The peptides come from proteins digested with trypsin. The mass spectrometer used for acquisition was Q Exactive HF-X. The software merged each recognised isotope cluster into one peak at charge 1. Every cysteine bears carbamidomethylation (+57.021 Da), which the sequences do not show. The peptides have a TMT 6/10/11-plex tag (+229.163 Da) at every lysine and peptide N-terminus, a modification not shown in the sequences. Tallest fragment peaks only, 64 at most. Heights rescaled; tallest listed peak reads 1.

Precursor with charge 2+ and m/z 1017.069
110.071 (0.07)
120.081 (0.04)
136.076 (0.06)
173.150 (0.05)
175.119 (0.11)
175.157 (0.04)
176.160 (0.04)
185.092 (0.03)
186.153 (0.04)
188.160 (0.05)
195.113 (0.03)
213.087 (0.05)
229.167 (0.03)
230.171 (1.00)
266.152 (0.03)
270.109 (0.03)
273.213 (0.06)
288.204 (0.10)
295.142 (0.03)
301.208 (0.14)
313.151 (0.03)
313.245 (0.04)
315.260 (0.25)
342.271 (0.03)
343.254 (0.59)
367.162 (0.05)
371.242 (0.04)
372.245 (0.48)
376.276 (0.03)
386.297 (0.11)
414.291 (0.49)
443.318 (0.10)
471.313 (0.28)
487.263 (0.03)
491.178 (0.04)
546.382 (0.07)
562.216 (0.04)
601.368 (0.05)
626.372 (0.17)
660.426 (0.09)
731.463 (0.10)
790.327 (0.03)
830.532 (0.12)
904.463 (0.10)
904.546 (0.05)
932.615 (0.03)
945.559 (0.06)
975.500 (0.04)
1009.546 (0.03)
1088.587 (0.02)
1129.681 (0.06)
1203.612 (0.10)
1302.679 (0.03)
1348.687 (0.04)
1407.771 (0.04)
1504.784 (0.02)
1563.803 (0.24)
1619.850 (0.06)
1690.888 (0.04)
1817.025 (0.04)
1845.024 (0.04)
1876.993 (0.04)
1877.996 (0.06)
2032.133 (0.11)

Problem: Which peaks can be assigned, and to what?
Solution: 546.382 (y3) | 660.426 (y4) | 731.463 (y5) | 830.532 (y6) | 945.559 (y7) | 1129.681 (y9) | 1407.771 (y11) | 1619.850 (y13) | 1690.888 (y14) | 343.254 (b1) | 414.291 (b2) | 626.372 (b4) | 904.463 (b6) | 975.500 (b7) | 1088.587 (b8) | 1203.612 (b9) | 1302.679 (b10) | 1845.024 (b13) | 1504.784 (y12-H2O) | 315.260 (a1) | 386.297 (a2) | 1817.025 (a13) | 185.092 (internal PD-CO) | 213.087 (internal PD) | 491.178 (internal PDYD) | 562.216 (internal PDYDA) | 136.076 (imm(Y)) | 230.171 (intact tag)

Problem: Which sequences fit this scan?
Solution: LAPDYDALDVANKIG [0.99]

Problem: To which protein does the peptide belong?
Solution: Large ribosomal subunit protein uL23 (RPL23A, P62750), residues 140 to 154.

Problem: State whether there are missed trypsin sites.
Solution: Missed after K13; count 1.

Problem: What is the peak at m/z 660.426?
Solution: It is y4 at m/z 660.426: the last 4 residues (NKIG), charge 1+.